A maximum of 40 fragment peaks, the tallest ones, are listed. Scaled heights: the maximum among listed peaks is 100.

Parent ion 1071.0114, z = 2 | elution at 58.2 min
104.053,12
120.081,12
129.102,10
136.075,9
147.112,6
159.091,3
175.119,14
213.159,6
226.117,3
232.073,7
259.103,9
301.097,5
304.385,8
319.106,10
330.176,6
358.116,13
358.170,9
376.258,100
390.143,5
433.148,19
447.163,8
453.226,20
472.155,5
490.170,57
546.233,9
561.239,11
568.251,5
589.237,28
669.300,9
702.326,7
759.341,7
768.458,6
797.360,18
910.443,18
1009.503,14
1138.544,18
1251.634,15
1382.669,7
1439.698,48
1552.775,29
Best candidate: [Carbamyl]-GMSGGGVIGMLEVIQTDFMR - 90%
PTMs: carbamylation on the N-terminus
Molecular formula: C90H149N25O29S3
Precursor error: -1.5 ppm
Bond coverage: 16 of 19
Ions assigned:
  490.170 b6+
  1439.698 y12+
  1552.775 y13+
  589.237 b7+
  453.226 y3+
  433.148 b5+
  797.360 y6+
  910.443 y7+
  1138.544 y9+
  1251.634 y10+
  1009.503 y8+
  175.119 y1+
  358.116 b4-H2O+
  104.053 immonium M
  120.081 immonium F
  561.239 a7+
  319.106 b3+
  669.300 y5+
  259.103 internal SGGG
  759.341 b9+
  232.073 b2+
  1382.669 y11+
  702.326 b8+
  213.159 internal VI
  301.097 b3-H2O+
  568.251 y4+
  472.155 b6-H2O+

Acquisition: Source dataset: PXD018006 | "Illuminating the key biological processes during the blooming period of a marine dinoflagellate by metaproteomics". The analysed material came from Prorocentrum donghaiense. Protease used: trypsin. Fragmentation by HCD; spectra measured on Q Exactive HF.